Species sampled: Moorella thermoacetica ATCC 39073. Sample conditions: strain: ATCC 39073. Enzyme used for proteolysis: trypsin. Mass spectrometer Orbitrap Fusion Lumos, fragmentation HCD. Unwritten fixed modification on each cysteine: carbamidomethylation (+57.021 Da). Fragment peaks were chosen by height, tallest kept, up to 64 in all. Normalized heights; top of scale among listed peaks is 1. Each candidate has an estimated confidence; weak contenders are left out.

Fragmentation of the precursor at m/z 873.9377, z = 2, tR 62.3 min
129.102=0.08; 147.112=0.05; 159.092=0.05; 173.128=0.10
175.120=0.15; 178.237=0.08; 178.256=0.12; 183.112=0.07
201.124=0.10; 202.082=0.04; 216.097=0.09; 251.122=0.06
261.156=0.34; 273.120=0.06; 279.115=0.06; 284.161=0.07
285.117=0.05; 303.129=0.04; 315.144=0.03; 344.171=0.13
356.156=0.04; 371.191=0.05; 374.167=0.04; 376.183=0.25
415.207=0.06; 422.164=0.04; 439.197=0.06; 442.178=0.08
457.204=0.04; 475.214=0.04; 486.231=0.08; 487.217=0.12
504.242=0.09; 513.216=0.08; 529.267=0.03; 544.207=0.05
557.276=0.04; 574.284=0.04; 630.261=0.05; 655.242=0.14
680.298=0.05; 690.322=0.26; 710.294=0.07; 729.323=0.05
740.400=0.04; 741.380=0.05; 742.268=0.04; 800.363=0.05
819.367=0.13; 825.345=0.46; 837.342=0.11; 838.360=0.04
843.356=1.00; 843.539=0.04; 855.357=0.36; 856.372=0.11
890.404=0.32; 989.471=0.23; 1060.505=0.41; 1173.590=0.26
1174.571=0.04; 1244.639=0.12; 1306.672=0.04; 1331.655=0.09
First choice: VTTNSALAVAEWQDNK (0.99)
PTMs: none | Formula: C75H119N21O27 | Mass error: +1.4 ppm | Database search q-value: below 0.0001 | Neutral mass: 1745.861 Da | Stretches of unproven order: V1-T2, T3-N4
Peaks accounted for:
m/z 147.112: y1
m/z 261.156: y2
m/z 376.183: y3
m/z 504.242: y4
m/z 690.322: y5
m/z 819.367: y6
m/z 890.404: y7
m/z 989.471: y8
m/z 1060.505: y9
m/z 1173.590: y10
m/z 1244.639: y11
m/z 1331.655: y12
m/z 201.124: b2
m/z 574.284: b6
m/z 129.102: y1-H2O
m/z 486.231: y4-H2O
m/z 487.217: y4-NH3
m/z 183.112: b2-H2O
m/z 284.161: b3-H2O
m/z 740.400: b8-H2O
m/z 741.380: b8-NH3
m/z 173.128: a2
m/z 202.082: int(NS)
m/z 216.097: int(TN)
m/z 273.120: int(NSA)
m/z 285.117: int(TNS-H2O)
m/z 303.129: int(TNS)
m/z 315.144: int(WQ)
m/z 371.191: int(AVAE)
m/z 374.167: int(TNSA)
m/z 159.092: immonium W